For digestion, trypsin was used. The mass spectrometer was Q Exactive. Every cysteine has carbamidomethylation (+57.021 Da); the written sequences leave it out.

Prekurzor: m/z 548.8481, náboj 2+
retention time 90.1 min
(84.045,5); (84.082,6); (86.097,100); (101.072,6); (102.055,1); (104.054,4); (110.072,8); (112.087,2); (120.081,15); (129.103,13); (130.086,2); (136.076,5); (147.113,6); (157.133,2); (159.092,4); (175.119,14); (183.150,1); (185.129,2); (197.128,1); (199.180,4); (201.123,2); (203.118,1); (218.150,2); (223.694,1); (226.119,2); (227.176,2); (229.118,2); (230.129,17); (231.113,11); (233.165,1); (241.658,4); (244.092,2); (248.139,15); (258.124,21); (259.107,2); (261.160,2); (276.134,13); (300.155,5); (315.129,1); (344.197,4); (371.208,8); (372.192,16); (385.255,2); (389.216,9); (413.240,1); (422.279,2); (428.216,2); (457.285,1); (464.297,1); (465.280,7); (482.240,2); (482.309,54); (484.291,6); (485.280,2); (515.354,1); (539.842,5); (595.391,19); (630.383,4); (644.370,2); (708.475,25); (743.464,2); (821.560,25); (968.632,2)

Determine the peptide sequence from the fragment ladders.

Charge 2+ and m/z 548.8481 put the neutral mass of the precursor at 1095.682 Da.

y series, C-terminal residue first, counted from water plus a proton (19.018):
y1 175.119: +156.101 = R
y3 385.255: +210.136 = a gap that may be L/I + P (this step gives no order)
y4 482.309: +97.054 = P
y5 595.391: +113.082 = L/I
y6 708.475: +113.084 = L/I
y7 821.560: +113.085 = L/I
y8 968.632: +147.072 = F
Going from the last y ion to the whole peptide (MH+): 128.06 = Q

b ions read from the N-terminal end; the starting point is a proton (1.007):
b2 276.134: +275.127 = a gap that may be F + Q, or K + M(+15.99) (this step gives no order)
b3 389.216: +113.082 = L/I

Reading, N- to C-terminus: QFLLLP{210.136}R (unresolved stretches are given as masses). L stands for leucine or isoleucine, which have the same mass.

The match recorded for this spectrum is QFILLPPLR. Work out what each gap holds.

210.136 Da is PL, whose residues add up to 210.137.
Whole peptide: calculated 1095.680 Da, measured 1095.682.

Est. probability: 0.99
Ions assigned: 86.10 [immonium L/I], 482.31 [y(4)], 708.48 [y(6)], 821.56 [y(7)], 258.12 [b(2)-H2O], 595.39 [y(5)], 372.19 [b(3)-NH3], 248.14 [a(2)], 120.08 [immonium F], 175.12 [y(1)], 276.13 [b(2)], 389.22 [b(3)], 371.21 [b(3)-H2O], 465.28 [y(4)-NH3], 484.29 [b(4)-H2O], 101.07 [a(1)], 84.05 [immonium Q-NH3], 539.84 [precursor-H2O++], 199.18 [int. IL-CO], 241.66 [y(4)++], 227.18 [int. IL], 261.16 [int. FI], 485.28 [b(4)-NH3], 259.11 [b(2)-NH3], 385.26 [y(3)], 968.63 [y(8)], 112.09 [immonium R-NH3], 464.30 [y(4)-H2O], 233.17 [int. FI-CO]
Apparently also in the isolation window: IADQISDGVLDAIIAK/3 at m/z 547.97, with 147.11 [y(1)], 185.13 [b(2)], 218.15 [y(2)], 300.16 [b(3)], 428.22 [b(4)], 515.35 [y(5)], 630.38 [y(6)], 743.46 [y(7)]